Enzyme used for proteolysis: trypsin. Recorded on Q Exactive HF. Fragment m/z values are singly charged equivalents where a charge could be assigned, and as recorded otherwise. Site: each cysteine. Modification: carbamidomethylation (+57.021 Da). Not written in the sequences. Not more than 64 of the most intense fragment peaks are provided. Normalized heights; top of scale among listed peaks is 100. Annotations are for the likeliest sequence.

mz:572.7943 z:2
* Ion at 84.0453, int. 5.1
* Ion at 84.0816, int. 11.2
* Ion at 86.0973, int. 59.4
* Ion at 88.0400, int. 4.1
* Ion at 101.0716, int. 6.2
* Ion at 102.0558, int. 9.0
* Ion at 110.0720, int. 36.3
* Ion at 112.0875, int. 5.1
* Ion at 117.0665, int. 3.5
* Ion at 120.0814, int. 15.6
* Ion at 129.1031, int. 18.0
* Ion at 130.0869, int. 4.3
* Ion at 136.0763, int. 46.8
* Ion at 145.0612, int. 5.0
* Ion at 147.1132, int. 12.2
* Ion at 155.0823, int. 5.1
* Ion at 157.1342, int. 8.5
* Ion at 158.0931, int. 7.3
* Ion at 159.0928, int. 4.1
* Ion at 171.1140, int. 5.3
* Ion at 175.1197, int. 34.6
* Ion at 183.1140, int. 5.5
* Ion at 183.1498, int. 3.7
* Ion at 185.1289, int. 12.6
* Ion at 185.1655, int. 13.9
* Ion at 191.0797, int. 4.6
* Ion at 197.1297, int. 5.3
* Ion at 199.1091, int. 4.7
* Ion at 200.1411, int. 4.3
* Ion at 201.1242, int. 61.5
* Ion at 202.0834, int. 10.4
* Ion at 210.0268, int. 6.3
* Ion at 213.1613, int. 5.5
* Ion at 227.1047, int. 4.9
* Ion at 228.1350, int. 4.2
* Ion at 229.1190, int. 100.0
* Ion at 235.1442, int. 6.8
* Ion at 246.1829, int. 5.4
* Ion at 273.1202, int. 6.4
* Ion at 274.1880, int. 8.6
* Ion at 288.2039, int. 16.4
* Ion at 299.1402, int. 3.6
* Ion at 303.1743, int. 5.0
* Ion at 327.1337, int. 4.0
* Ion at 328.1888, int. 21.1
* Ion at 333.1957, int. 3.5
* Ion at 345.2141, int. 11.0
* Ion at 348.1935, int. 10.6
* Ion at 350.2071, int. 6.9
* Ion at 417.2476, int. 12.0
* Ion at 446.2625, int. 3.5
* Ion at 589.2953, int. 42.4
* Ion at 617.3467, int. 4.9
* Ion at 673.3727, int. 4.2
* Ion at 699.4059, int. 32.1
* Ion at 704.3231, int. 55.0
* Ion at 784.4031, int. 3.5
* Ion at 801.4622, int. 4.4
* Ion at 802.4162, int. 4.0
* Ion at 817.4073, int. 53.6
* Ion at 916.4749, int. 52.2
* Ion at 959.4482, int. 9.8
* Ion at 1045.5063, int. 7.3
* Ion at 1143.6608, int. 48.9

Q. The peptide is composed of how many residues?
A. The peptide has 10 residues.

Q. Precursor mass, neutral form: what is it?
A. 1143.574 Da, which is the difference m/z − 1.00728 multiplied by 2.

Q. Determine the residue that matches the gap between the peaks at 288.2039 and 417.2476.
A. Spacing 129.0437 -> glutamate (E), residue mass 129.0426.

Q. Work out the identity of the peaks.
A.
ion	m/z
immonium E-H2O	84.0453
immonium L/I	86.0973
immonium D	88.0400
immonium E	102.0558
immonium R-NH3	112.0875
y(1)-NH3	158.0931
y(1)	175.1197
int VL-CO	185.1655
a(2)	201.1242
int VL	213.1613
b(2)	229.1190
y(2)	288.2039
b(3)	328.1888
y(3)	417.2476
y(5)	589.2953
y(6)	704.3231
y(7)	817.4073
y(8)	916.4749

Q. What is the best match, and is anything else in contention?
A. VEVLDGDEIR
Est. probability: 99%

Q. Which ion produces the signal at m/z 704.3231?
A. The ion observed at m/z 704.3231 is y(6). It represents the last 6 residues (DGDEIR), charge 1+.